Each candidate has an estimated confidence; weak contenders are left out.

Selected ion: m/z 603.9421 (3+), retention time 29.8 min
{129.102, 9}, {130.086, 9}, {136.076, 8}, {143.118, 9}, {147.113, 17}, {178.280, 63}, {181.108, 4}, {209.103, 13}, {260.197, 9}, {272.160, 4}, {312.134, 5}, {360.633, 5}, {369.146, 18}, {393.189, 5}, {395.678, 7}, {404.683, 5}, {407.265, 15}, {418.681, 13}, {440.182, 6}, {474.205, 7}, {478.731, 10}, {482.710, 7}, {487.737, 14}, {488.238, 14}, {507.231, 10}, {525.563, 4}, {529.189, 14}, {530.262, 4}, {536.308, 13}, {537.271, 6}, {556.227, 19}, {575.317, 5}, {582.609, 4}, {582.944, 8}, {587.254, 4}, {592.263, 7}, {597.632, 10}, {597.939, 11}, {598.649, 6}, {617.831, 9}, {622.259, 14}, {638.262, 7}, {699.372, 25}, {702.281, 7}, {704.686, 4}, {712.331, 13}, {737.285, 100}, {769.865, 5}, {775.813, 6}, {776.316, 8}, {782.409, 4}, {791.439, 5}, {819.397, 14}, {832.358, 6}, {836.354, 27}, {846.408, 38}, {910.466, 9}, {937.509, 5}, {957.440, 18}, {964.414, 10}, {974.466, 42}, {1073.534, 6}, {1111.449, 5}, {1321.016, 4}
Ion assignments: 129.102 y1-H2O; 130.086 y1-NH3; 136.076 immonium Y; 147.113 y1; 181.108 a2; 209.103 b2; 260.197 y2; 360.633 b7-NH3++; 369.146 b7++; 393.189 b4; 407.265 y3; 418.681 b8++; 440.182 internal-YEF; 478.731 y7-H2O++; 482.710 b9++; 487.737 y7++; 488.238 y7++ 13C; 507.231 b5; 529.189 internal-PSNDD; 536.308 y4; 537.271 y8++; 556.227 b10++; 582.609 precursor-CH4SO+++; 582.944 precursor-CH4SO+++ 13C; 597.939 precursor-H2O+++; 622.259 b6; 699.372 y5; 702.281 b12++; 737.285 b7; 775.813 b13++; 776.316 b13++ 13C; 782.409 y6-CH4SO; 832.358 b14++; 836.354 b8; 846.408 y6; 910.466 y7-CH4SO; 957.440 y7-NH3; 964.414 b9; 974.466 y7; 1073.534 y8; 1111.449 b10
Putative IDs: {"HAPSNDDVQM(ox)YEFLK": "99%"}
Chemical formula: C79H116N20O27S | Calculated monoisotopic mass: 1808.8039 Da | Precursor error: +0.3 ppm | Matched intensity: 74% | Backbone bonds with an ion: 12 of 14 | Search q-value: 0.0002 | Observed mass: 1808.804 Da | Residues the ladder does not order: H1-A2, P3-S4

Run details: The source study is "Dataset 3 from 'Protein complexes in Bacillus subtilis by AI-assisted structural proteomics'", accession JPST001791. Organism of origin: Bacillus subtilis subsp. subtilis str. 168. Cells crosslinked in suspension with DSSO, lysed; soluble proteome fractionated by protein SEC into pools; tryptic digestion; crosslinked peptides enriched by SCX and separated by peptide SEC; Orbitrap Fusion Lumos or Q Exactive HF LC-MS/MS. Sample conditions: strain: 168; material: cells, soluble proteome; treatment: in-cell crosslinking with DSSO; extract: crosslinked peptides enriched by cation exchange and size exclusion chromatography. Protein digestion was performed with trypsin. The spectra were recorded on Orbitrap Fusion Lumos.